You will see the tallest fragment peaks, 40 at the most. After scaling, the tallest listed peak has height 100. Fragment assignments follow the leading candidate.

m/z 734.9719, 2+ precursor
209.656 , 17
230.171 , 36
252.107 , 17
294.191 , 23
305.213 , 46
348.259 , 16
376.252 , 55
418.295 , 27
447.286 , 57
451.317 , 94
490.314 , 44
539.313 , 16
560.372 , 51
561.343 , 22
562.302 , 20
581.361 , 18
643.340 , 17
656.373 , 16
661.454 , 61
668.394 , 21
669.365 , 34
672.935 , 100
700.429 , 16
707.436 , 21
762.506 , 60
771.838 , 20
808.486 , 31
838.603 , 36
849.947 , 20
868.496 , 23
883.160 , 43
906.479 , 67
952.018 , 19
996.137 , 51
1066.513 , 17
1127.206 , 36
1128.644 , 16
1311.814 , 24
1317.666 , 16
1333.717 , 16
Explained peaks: y1+ (451.317), y3+ (661.454), y4+ (762.506), b1+ (376.252), b2+ (447.286), b3+ (560.372), b4+ (707.436), b5+ (808.486), a1+ (348.259), cleaved tag (305.213)
Peptide candidates: {"[+304.2071]-AALFTPLK[+304.2071]": "confident"}
Mods: a TMTpro tag on the N-terminus and a TMTpro tag on K8; Chemical formula: C58[13C]14H119N11[15N]4O16; Calculated monoisotopic mass: 1467.9310 Da; Bond coverage: 6 of 7; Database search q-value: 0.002; From protein: Protein transport protein Sec23A (SEC23A, Q15436); Residues: 39-46; Precursor neutral mass: 1467.929 Da; Termini: one end was not made by the enzyme; Residues whose order the peaks leave open: P6-L7

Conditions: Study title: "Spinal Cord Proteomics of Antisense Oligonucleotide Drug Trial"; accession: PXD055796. Source species: Homo sapiens. Recorded for this sample: run type: fraction series; material: spinal cord tissue; extract: high-pH reversed-phase peptide fraction; fraction: 43. The protease used was trypsin. Acquisition details: instrument Orbitrap Astral, fragmentation HCD.